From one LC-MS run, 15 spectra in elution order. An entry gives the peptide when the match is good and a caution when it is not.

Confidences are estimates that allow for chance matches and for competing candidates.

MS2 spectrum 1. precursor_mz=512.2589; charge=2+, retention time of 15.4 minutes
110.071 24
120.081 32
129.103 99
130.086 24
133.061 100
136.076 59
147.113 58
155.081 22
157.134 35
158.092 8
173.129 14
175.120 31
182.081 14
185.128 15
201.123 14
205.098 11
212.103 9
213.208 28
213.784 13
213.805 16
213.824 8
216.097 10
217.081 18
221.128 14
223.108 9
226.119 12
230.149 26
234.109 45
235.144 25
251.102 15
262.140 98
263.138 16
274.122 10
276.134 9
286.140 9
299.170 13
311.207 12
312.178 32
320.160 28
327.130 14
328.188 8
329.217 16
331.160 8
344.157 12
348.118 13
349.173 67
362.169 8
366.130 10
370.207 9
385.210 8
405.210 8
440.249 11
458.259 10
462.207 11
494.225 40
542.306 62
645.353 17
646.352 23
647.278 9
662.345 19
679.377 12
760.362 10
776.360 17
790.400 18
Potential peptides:
- TKVEGFQTN: high, 99%
Elemental formula: C44H70N12O16 | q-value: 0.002 | Measured neutral mass: 1022.503 Da | Residues the ladder does not order: T1-K2, G5-F6
Annotated peaks:
  120.081 immonium F
  133.061 y1
  216.097 y2-H2O
  217.081 y2-NH3
  230.149 b2
  234.109 y2
  286.140 int(VEG)
  311.207 b3-H2O
  329.217 b3
  344.157 y3-H2O
  362.169 y3
  440.249 b4-H2O
  458.259 b4
  662.345 b6
  776.360 y7-H2O
  790.400 b7

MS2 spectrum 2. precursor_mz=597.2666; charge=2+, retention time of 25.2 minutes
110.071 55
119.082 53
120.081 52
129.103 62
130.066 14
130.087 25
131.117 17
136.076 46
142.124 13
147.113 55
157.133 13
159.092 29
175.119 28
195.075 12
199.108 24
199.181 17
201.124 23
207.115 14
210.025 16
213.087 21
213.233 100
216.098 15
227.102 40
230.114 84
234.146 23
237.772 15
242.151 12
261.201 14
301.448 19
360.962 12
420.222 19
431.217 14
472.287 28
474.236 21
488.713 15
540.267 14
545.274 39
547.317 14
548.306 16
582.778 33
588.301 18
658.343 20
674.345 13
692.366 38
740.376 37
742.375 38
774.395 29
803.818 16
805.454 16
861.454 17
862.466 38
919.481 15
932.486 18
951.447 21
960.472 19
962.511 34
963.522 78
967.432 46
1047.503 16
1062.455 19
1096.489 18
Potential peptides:
- PEC(+57.02)DGYPSLR: medium, 80%
- something else: very low, 20%
Measured neutral mass: 1192.519 Da
Annotated peaks:
  136.076 immonium Y
  175.119 y1
  199.108 a2
  227.102 b2
  472.287 y4
  692.366 y6
  967.432 y8

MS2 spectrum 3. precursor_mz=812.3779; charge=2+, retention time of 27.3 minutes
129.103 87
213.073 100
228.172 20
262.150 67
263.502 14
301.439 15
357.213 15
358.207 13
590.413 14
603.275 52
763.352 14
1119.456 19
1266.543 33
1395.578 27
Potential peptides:
- VKEFC(+57.02)ENLPEDSR as its M+1 isotope: fairly high, 90%
Elemental formula: C68H107N19O25S | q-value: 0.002 | Measured neutral mass: 1622.741 Da (M+1 peak) | Residues the ladder does not order: V1-K2, C5-L8, P9-D11, S12-R13
Annotated peaks:
  228.172 b2
  262.150 y2
  357.213 b3
  603.275 y5
  1119.456 y9
  1266.543 y10
  1395.578 y11

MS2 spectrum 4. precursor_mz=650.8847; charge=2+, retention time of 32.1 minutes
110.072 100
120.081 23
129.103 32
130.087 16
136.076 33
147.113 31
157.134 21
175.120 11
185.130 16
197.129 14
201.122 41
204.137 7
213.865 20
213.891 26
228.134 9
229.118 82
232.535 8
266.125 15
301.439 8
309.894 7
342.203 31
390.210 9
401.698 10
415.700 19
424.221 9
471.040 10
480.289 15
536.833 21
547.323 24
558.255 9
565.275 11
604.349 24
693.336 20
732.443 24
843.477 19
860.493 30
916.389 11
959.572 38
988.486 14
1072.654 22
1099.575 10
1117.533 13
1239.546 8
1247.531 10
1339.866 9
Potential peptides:
- VEIVQK(+57.02)PFGVK: medium, 65%
- something else: very low, 35%
Measured neutral mass: 1299.755 Da
Annotated peaks:
  120.081 immonium F
  129.103 y1-H2O
  130.087 y1-NH3
  147.113 y1
  201.122 a2
  228.134 int(VQ)
  229.118 b2
  342.203 b3
  480.289 y8^2+
  536.833 y9^2+
  547.323 y5
  732.443 y6
  843.477 y7-NH3
  860.493 y7
  959.572 y8
  1072.654 y9

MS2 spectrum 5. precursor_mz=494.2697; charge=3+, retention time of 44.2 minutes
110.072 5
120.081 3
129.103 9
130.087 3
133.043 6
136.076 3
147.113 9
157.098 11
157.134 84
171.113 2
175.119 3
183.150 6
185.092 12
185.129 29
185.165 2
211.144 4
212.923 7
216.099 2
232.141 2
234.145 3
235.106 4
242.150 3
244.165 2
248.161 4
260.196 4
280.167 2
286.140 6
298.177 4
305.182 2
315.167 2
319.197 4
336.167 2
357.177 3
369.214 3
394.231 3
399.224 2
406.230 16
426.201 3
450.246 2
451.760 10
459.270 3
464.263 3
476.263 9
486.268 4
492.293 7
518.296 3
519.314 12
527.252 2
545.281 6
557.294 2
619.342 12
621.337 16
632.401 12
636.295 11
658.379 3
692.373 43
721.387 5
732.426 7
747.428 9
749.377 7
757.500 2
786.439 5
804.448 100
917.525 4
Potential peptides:
- RGYVC(+57.02)IITNVASK: fairly high, 90%
Elemental formula: C64H109N19O19S | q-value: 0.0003 | Measured neutral mass: 1479.787 Da | Residues the ladder does not order: R1-V4, N9-V10
Annotated peaks:
  129.103 y1-H2O
  130.087 y1-NH3
  133.043 immonium C(cam)
  136.076 immonium Y
  147.113 y1
  234.145 y2
  305.182 y3
  476.263 b4
  518.296 y5
  619.342 y6
  636.295 b5
  721.387 a6
  732.426 y7
  749.377 b6

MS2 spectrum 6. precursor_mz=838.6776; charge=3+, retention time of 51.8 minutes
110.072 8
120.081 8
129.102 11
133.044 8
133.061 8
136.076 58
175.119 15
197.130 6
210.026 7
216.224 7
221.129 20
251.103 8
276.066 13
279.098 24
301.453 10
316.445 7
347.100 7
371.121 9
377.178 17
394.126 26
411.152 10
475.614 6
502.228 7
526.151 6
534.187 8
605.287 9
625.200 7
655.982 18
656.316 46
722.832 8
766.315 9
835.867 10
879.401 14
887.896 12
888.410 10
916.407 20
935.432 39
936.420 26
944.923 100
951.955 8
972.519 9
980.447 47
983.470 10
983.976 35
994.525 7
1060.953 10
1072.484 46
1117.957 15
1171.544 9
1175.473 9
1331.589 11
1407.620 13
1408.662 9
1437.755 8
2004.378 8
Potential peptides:
- YDDC(+57.02)AGGSQDLC(+57.02)VHGLC(+57.02)IDSDR as its M+1 isotope: high, 99%
Elemental formula: C99H153N31O40S3 | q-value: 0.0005 | Measured neutral mass: 2513.011 Da (M+1 peak) | Residues the ladder does not order: S8-D10, G15-C17, I18-D19, S20-D21
Annotated peaks:
  110.072 immonium H
  133.044 immonium C(cam)
  136.076 immonium Y
  175.119 y1
  251.103 a2
  276.066 int(DC(+57.02))
  279.098 b2
  347.100 int(DC(+57.02)A)
  377.178 y3
  394.126 b3
  605.287 y5
  625.200 b5
  722.832 y12^2+
  835.867 y14-NH3^2+
  887.896 y15^2+
  916.407 y16^2+
  935.432 y8
  936.420 y17-NH3^2+
  944.923 y17^2+
  980.447 y18^2+
  1072.484 y9
  1117.957 y20^2+
  1171.544 y10
  1175.473 y21^2+
  1331.589 y11

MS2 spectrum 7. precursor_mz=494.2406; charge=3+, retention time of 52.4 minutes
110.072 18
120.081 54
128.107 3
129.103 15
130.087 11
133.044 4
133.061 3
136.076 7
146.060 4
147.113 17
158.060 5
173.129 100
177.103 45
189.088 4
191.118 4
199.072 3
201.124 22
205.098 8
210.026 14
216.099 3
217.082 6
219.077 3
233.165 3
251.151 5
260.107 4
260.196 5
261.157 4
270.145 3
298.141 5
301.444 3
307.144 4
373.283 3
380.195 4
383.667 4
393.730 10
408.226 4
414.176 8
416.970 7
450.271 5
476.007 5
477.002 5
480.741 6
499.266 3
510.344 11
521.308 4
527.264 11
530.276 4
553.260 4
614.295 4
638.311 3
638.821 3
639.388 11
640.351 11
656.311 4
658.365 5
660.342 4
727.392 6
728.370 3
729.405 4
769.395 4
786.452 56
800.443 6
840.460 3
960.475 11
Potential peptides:
- GFDTVC(+57.02)AAHIFNK as its M+1 isotope: high, 99%
Elemental formula: C66H98N18O19S | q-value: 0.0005 | Measured neutral mass: 1479.700 Da (M+1 peak) | Residues the ladder does not order: G1-F2, D3-T4
Annotated peaks:
  110.072 immonium H
  120.081 immonium F
  129.103 y1-H2O
  130.087 y1-NH3
  133.044 immonium C(cam)
  147.113 y1
  177.103 a2
  205.098 b2
  261.157 y2
  408.226 y3
  480.741 y8^2+
  521.308 y4
  530.276 y9^2+
  638.311 y11^2+
  658.365 y5
  729.405 y6
  800.443 y7
  960.475 y8

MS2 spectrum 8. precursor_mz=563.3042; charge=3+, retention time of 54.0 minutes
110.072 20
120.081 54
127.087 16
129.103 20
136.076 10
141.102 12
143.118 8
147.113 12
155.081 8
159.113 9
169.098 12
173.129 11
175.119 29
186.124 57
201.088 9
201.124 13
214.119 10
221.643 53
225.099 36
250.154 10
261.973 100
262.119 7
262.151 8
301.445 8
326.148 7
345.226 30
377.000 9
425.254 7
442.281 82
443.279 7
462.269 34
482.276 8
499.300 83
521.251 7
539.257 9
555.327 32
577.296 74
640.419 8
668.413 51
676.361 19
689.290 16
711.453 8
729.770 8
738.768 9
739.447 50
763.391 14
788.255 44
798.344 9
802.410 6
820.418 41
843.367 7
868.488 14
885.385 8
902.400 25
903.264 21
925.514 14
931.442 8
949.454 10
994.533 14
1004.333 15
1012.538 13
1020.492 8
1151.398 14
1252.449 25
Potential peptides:
- IRD(+57.02)LLAEGSVDSLSR: medium, 65%
- (+57.02)-IRDLLAEGSVDSLSR: very low, 5%
- something else: very low, 30%
The peaks do not settle the modification site.
Measured neutral mass: 1686.891 Da
Annotated peaks (best match):
  127.087 b2-NH3^2+
  175.119 y1
  262.151 y2
  462.269 y4
  555.327 b4
  577.296 y5
  640.419 a5
  668.413 b5
  676.361 y6
  711.453 a6
  739.447 b6
  763.391 y7
  802.410 y8-H2O
  820.418 y8
  868.488 b7
  925.514 b8
  931.442 y9-H2O
  949.454 y9
  994.533 b9-H2O
  1012.538 b9
  1020.492 y10

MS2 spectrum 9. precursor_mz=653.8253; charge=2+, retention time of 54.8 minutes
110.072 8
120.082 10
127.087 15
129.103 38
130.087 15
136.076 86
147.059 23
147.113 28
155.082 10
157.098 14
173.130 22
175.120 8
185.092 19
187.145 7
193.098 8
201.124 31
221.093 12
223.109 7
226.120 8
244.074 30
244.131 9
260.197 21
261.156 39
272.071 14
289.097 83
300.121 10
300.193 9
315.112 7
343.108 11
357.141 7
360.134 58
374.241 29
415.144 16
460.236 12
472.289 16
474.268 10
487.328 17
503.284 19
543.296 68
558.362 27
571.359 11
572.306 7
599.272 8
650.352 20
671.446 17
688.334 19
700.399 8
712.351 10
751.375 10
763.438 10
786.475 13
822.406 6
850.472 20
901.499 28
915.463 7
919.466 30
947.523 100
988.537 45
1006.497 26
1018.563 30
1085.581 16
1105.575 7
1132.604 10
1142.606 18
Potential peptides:
- (+43.01)-MNAPSLFGADIK: medium, 70%
- something else: very low, 30%
Measured neutral mass: 1305.636 Da
Annotated peaks:
  120.082 immonium F
  129.103 y1-H2O
  130.087 y1-NH3
  147.059 a1
  147.113 y1
  260.197 y2
  272.071 b2-NH3
  289.097 b2
  343.108 b3-NH3
  360.134 b3
  474.268 y9^2+
  503.284 y5
  650.352 y6
  763.438 y7
  850.472 y8
  947.523 y9
  1018.563 y10
  1132.604 y11

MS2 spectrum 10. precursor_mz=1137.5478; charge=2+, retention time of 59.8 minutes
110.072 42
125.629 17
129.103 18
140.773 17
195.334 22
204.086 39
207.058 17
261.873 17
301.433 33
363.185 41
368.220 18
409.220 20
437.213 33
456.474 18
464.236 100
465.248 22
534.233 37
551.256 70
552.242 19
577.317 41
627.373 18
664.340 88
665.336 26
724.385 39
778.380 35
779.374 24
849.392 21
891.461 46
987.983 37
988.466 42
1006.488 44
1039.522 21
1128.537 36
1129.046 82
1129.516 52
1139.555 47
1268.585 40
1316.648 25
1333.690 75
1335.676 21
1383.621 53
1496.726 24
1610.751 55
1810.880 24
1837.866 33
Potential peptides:
- LGEHNIDINEGTEQFITSEK: medium, 75%
- something else: very low, 25%
Measured neutral mass: 2273.081 Da
Annotated peaks:
  110.072 immonium H
  129.103 y1-H2O
  363.185 y3
  409.220 a4
  437.213 b4
  464.236 y4
  534.233 b5-NH3
  551.256 b5
  577.317 y5
  664.340 b6
  724.385 y6
  779.374 b7
  849.392 b15^2+
  987.983 y17^2+
  988.466 b9-H2O
  1006.488 b9
  1128.537 parent-H2O^2+
  1129.046 parent-NH3^2+
  1139.555 y10
  1268.585 y11
  1610.751 y14
  1810.880 b16
  1837.866 y16

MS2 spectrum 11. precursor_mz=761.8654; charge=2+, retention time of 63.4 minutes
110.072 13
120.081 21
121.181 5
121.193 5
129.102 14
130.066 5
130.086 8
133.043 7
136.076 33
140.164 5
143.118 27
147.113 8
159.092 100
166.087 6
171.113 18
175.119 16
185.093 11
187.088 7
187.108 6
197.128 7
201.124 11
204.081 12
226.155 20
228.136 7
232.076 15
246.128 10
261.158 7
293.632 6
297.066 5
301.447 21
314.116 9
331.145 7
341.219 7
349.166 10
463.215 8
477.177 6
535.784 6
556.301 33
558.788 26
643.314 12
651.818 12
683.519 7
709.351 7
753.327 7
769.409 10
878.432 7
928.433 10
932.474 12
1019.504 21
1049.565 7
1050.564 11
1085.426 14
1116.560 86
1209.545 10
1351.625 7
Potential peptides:
- GYWPSYNVPFHR: high, 99%
Elemental formula: C74H95N19O17 | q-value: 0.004 | Measured neutral mass: 1521.716 Da | Residues the ladder does not order: G1-Y2, N7-V8, P9-H11
Annotated peaks:
  110.072 immonium H
  120.081 immonium F
  136.076 immonium Y
  159.092 immonium W
  175.119 y1
  185.093 int(PS)
  197.128 int(VP)
  556.301 y4
  558.788 y9^2+
  643.314 y10-NH3^2+
  651.818 y10^2+
  769.409 y6
  932.474 y7
  1019.504 y8
  1116.560 y9

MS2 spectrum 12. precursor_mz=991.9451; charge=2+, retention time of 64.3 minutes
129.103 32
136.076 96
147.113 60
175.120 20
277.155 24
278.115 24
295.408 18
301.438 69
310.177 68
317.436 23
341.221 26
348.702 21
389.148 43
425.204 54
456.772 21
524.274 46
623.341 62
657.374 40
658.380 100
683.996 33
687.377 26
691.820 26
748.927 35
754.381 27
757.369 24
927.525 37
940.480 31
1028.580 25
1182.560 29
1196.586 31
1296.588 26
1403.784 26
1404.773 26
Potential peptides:
- YNSGTYNNQWMVVDYK as its M+1 isotope: high, 99%
Elemental formula: C89H124N22O28S | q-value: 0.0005 | Measured neutral mass: 1981.876 Da (M+1 peak) | Residues the ladder does not order: Y1-N2, S3-Y6, N8-W10
Annotated peaks:
  129.103 y1-H2O
  136.076 immonium Y
  147.113 y1
  278.115 b2
  310.177 y2
  425.204 y3
  524.274 y4
  623.341 y5
  754.381 y6
  1182.560 y9
  1296.588 y10

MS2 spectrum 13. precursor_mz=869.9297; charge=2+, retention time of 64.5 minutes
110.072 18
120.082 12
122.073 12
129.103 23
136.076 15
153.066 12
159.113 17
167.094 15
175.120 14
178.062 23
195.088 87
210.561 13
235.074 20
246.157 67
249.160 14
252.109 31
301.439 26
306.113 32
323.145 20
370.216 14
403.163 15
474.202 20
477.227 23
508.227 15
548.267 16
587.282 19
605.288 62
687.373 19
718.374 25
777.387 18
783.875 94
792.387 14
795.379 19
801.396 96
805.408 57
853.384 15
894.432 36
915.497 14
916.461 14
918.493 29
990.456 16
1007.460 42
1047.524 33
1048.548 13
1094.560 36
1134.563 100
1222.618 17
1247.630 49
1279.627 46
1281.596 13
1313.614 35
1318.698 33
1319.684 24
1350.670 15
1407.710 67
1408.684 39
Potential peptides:
- SVSM(+15.99)ALSELSLGAGGDTK: high, 99%
Elemental formula: C71H123N19O29S | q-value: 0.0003 | Measured neutral mass: 1737.845 Da | Residues the ladder does not order: S1-M4, G14-K18
Annotated peaks:
  129.103 y1-H2O
  159.113 a2
  306.113 int(SM(+15.99)A)
  403.163 b4-H2O
  474.202 b5-H2O
  477.227 y5
  548.267 y6
  587.282 b6-H2O
  605.288 b6
  718.374 y8
  805.408 y9
  916.461 b9-H2O
  918.493 y10
  1047.524 y11
  1134.563 b11
  1247.630 y13
  1318.698 y14

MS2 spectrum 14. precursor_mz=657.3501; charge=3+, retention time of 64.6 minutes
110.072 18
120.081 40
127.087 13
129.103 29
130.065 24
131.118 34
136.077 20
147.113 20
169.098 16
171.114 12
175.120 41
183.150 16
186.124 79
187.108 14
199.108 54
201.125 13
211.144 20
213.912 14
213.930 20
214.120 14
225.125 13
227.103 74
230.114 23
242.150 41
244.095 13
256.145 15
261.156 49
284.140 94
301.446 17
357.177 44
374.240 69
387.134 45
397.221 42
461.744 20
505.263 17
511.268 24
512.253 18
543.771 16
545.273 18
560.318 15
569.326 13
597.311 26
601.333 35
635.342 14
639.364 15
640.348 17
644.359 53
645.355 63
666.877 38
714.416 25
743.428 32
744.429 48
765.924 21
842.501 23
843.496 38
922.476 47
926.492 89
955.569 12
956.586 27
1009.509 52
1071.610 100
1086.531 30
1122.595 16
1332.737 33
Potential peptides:
- NVPEPTPLISPLN(+0.98)GIHDR: fairly high, 85%
- something else: very low, 15%
Elemental formula: C87H140N24O28 | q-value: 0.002 | Measured neutral mass: 1969.028 Da | Residues the ladder does not order: N1-V2, P3-E4, P5-T6, P7-L8, P11-N13, G14-D17
Annotated peaks:
  110.072 immonium H
  175.120 y1
  186.124 a2
  214.120 b2
  461.744 y8^2+
  505.263 y9^2+
  597.311 y5
  635.342 int(PEPTPL)
  666.877 y12^2+
  765.924 y14^2+
  922.476 y8
  1009.509 y9
  1122.595 y10
  1332.737 y12

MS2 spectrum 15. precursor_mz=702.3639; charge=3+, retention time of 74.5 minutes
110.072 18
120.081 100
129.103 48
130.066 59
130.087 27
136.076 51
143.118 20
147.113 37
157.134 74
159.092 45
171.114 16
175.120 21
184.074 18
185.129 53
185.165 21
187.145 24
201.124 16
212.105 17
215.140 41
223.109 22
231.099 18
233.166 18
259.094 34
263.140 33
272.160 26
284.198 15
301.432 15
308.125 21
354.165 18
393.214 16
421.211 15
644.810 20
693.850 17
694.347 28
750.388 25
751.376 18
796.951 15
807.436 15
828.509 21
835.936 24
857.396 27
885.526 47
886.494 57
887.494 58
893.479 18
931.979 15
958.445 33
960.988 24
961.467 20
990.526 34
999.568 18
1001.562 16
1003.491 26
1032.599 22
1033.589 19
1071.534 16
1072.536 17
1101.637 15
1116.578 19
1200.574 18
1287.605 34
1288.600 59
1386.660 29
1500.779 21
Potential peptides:
- LASYGIIVSELTGDHQLC(+57.02)K as its M+1 isotope: high, 99%
Elemental formula: C92H150N24O30S | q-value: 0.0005 | Measured neutral mass: 2104.070 Da (M+1 peak) | Residues the ladder does not order: L1-A2, Y4-I6, G13-C18
Annotated peaks:
  110.072 immonium H
  129.103 y1-H2O
  130.087 y1-NH3
  136.076 immonium Y
  147.113 y1
  157.134 a2
  185.129 b2
  272.160 b3
  284.198 int(GII)
  308.125 int(SYG)
  421.211 int(SYGI)
  693.850 y12^2+
  694.347 y12^2+ M+1
  750.388 y13^2+
  857.396 y7
  958.445 y8
  1071.534 y9
  1072.536 y9 M+1
  1200.574 y10
  1287.605 y11
  1288.600 y11 M+1
  1386.660 y12

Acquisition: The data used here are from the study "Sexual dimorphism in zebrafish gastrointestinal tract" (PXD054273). Sample from Danio rerio. Label-free proteomics of the zebrafish gastrointestinal tract to identify proteins underlying sexual dimorphism in digestion, absorption and drug metabolism. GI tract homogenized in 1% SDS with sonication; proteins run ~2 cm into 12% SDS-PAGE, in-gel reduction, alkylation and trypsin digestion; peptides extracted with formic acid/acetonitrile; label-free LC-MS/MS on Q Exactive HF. Sample conditions: material: gastrointestinal tract. Digest: trypsin. Recorded with HCD fragmentation (instrument: Q Exactive HF).